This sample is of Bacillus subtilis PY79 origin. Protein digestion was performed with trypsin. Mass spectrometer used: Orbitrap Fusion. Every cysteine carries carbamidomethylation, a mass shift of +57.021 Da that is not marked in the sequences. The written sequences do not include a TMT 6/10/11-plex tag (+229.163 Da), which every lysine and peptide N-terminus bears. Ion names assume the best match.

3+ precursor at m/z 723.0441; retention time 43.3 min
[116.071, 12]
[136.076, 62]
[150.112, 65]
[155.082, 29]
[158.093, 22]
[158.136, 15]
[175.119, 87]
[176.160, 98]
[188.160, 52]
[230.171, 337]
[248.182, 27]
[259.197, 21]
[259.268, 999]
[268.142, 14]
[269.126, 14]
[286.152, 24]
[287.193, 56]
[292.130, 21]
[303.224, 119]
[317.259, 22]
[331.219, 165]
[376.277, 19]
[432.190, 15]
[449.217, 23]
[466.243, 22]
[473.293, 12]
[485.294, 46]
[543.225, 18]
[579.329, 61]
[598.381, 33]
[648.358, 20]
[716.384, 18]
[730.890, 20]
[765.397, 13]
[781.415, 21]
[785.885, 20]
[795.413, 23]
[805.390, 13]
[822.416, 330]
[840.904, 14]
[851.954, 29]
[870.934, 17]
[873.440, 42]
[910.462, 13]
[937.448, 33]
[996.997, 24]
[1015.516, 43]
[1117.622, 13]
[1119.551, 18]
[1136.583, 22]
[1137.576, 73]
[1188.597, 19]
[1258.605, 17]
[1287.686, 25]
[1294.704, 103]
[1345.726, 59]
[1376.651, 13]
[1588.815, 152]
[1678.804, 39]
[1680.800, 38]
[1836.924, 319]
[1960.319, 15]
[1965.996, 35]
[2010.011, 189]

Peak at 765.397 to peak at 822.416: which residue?
The step is 57.019; glycine (G) has residue mass 57.021 and matches it.

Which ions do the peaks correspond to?
| m/z | ion |
|---|---|
| 175.119 | y1 +R |
| 466.243 | y3 +YQ |
| 579.329 | y4 +L |
| 765.397 | y6 +GE |
| 822.416 | y7 +G |
| 937.448 | y8 +D |
| 1294.704 | y9 +K |
| 1836.924 | y14 |
| 331.219 | b1 +T |
| 485.294 | b3 +PG |
| 598.381 | b4 +I |
| 873.440 | b6 +CD |
| 1345.726 | b8 +KD |
| 1588.815 | b11 +GGE |
| 158.093 | y1-NH3 |
| 286.152 | y2-NH3 |
| 449.217 | y3-NH3 |
| 805.390 | y7-NH3 |
| 910.462 | y14-NH3++ |
| 303.224 | a1 |
| 155.082 | int PG |
| 292.130 | int YQ |
| 473.293 | int DK |
| 543.225 | int PGICD |
| 136.076 | imm(Y) |
| 230.171 | whole tag |

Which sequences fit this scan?
TPGICDKDGGELYQR
Assignment confidence: 99%

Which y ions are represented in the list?
y1, y3, y4, y6, y7, y8, y9 and y14.

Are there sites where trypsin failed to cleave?
1: after K7.

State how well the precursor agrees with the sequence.
Calculated m/z: 723.0454; error: -1.9 ppm.